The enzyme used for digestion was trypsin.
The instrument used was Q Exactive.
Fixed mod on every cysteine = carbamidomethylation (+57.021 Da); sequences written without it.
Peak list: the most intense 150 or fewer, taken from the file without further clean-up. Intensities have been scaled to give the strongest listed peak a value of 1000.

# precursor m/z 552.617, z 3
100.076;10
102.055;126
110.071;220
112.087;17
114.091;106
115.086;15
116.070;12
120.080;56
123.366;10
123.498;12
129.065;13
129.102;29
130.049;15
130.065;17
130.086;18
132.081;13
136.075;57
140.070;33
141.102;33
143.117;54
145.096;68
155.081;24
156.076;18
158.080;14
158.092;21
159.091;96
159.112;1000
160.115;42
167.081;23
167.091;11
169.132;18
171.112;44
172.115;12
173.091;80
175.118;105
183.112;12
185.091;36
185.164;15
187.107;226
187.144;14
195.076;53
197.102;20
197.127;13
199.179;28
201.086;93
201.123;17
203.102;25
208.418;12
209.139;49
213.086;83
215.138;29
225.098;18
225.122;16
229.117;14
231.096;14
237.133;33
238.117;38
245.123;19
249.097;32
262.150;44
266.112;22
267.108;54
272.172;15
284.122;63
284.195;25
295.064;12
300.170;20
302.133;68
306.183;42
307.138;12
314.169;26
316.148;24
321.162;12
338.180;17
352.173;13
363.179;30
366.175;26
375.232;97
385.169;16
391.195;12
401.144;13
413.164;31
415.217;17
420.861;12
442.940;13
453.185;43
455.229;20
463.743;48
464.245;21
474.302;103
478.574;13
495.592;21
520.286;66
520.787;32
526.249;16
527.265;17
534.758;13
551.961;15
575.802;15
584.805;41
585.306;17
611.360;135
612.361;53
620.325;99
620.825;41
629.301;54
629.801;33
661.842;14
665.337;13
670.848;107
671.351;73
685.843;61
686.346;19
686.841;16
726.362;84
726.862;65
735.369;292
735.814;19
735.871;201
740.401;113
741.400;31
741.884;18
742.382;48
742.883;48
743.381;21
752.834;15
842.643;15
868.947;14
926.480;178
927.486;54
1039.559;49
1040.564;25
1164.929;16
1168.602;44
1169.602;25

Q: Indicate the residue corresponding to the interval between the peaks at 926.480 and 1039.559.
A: The interval measures 113.079 and matches leucine or isoleucine (L/I), residue mass 113.084.

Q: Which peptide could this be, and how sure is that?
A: SVETAELWEHVLSR - 99%

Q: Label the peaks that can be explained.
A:
mz,ion
175.118,y1
262.150,y2
375.232,y3
474.302,y4
611.360,y5
306.183,y5^2
740.401,y6
926.480,y7
463.743,y7^2
1039.559,y8
520.286,y8^2
1168.602,y9
584.805,y9^2
620.325,y10^2
670.848,y11^2
735.369,y12^2
187.107,b2
316.148,b3
158.092,y1-NH3
245.123,y2-NH3
455.229,y7-NH3^2
575.802,y9-H2O^2
661.842,y11-H2O^2
726.362,y12-H2O^2
159.112,a2
145.096,internal TA-CO
155.081,internal TA-H2O
173.091,internal TA
183.112,internal LS-H2O
201.086,internal AE
201.123,internal LS
203.102,internal ET-CO
209.139,internal HV-CO
213.086,internal ET-H2O
229.117,internal VE
231.096,internal ET
237.133,internal HV
249.097,internal EH-H2O
267.108,internal EH
272.172,internal LW-CO
284.122,internal ETA-H2O
300.170,internal LW
302.133,internal ETA
314.169,internal AEL
366.175,internal EHV
415.217,internal TAEL
453.185,internal WEH
102.055,Imm-E
110.071,Imm-H
112.087,Imm-R-NH3
159.091,Imm-W
160.115,a2+i
464.245,y7^2+i
520.787,y8^2+i
585.306,y9^2+i
612.361,y5+i
620.825,y10^2+i
671.351,y11^2+i
726.862,y12-H2O^2+i
735.871,y12^2+i
741.400,y6+i
927.486,y7+i
1040.564,y8+i
1169.602,y9+i

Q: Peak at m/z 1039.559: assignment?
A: The m/z 1039.559 peak is y8, meaning the last 8 residues (LWEHVLSR), charge 1+.

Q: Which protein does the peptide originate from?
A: ER membrane protein complex subunit 2 (bma-emc-2, A0A0J9Y751), residues 29 to 42.

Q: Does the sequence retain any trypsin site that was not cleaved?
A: None present.